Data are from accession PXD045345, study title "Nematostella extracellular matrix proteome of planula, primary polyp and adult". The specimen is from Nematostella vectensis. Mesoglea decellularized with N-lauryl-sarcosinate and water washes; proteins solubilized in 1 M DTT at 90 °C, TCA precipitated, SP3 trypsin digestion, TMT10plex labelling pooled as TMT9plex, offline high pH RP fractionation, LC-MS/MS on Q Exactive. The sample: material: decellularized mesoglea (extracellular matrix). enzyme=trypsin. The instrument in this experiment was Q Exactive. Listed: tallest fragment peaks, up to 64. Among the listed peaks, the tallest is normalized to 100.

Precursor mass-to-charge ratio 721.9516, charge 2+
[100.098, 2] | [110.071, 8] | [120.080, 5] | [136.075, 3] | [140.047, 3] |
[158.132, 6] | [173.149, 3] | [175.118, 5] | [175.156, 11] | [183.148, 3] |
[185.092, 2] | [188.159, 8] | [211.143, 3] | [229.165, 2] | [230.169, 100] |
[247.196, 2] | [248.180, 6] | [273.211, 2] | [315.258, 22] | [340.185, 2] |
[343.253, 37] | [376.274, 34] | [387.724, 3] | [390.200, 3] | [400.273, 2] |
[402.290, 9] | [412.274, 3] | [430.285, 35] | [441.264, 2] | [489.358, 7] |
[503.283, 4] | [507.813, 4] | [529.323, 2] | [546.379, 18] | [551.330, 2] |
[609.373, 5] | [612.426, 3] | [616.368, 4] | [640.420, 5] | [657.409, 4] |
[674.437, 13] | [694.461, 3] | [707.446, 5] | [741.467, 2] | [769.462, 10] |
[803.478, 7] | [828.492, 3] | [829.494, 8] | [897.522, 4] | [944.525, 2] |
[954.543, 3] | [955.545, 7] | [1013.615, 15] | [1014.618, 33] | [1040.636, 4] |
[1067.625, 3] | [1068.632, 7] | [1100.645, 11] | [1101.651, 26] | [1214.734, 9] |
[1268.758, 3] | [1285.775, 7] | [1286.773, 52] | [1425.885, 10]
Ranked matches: {"[TMT6plex]-LSPLEQGLK[TMT6plex]": "99%"}
PTMs: a TMT 6/10/11-plex tag on the N-terminus and a TMT 6/10/11-plex tag on K9 | Error: -1.6 ppm | Explained intensity: 55% | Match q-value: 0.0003 | From protein: Uncharacterized protein (NEMVEDRAFT_v1g204045, A7RYK3) | Species: Nematostella vectensis | Observed mass: 1441.889 Da | Residues the ladder does not order: P3-L4
Fragment assignments:
m/z 230.17: cleaved tag
m/z 315.26: a1
m/z 340.19: int. PLE
m/z 343.25: b1
m/z 376.27: y1
m/z 402.29: a2
m/z 412.27: b2-H2O
m/z 430.29: b2
m/z 489.36: y2
m/z 546.38: y3
m/z 612.43: a4
m/z 640.42: b4
m/z 657.41: y4-NH3
m/z 674.44: y4
m/z 741.47: a5
m/z 769.46: b5
m/z 803.48: y5
m/z 897.52: b6
m/z 954.54: b7
m/z 1013.62: y7
m/z 1067.63: b8
m/z 1100.65: y8